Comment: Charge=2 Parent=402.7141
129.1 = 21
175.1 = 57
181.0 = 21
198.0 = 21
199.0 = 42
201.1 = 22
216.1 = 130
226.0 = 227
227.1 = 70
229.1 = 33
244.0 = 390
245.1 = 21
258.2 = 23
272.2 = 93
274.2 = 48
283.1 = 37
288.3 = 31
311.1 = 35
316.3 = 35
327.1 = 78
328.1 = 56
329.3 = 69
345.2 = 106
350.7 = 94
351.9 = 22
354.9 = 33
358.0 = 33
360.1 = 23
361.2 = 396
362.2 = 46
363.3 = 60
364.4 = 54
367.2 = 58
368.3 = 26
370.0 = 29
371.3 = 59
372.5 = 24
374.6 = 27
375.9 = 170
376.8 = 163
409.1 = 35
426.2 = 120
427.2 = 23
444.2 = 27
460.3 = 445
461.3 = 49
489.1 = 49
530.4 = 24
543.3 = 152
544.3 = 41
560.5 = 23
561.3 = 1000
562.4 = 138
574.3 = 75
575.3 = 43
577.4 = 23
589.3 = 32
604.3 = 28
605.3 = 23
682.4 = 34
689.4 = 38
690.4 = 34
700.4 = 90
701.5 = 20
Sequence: NETVSVR
Estimated probability: 99%
Formula: C32H57N11O13
Calculated monoisotopic mass: 803.4137 Da
Error: -0.1 ppm
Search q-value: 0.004
From protein: DUF1410 domain-containing protein (mhp446, Q600K9)
Species: Mesomycoplasma hyopneumoniae
Order taken from the database: N1-E2
Assigned peaks:
175.1 y1
216.1 a2
226.0 b2-H2O
244.0 b2
272.2 y5-H2O^2
274.2 y2
327.1 b3-H2O
345.2 b3
361.2 y3
362.2 y3 M+1
426.2 b4-H2O
444.2 b4
460.3 y4
461.3 y4 M+1
543.3 y5-H2O
561.3 y5
562.4 y5 M+1

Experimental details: Species listed for the study: Mesomycoplasma hyopneumoniae 232 and Mycoplasma feriruminatoris. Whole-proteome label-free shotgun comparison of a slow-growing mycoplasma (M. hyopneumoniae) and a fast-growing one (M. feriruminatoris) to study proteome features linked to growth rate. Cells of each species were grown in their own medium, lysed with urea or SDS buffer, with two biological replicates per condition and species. Washed cell pellets lysed in urea or SDS (FASP) buffer, reduced, alkylated, digested with Lys-C then trypsin, C18 desalted; nanoLC C18 120 min gradient on LTQ-Orbitrap Velos Pro, positive DDA top-20 CID. Conditions of this sample: strain: 232; material: cells; medium: Hayflick medium without glucose with 0.5% sodium pyruvate; time: 48 h growth. Proteins were proteolysed with trypsin. Acquisition: CID on LTQ Orbitrap Velos. Low-resolution MS/MS; allow 0.5 m/z on fragment masses.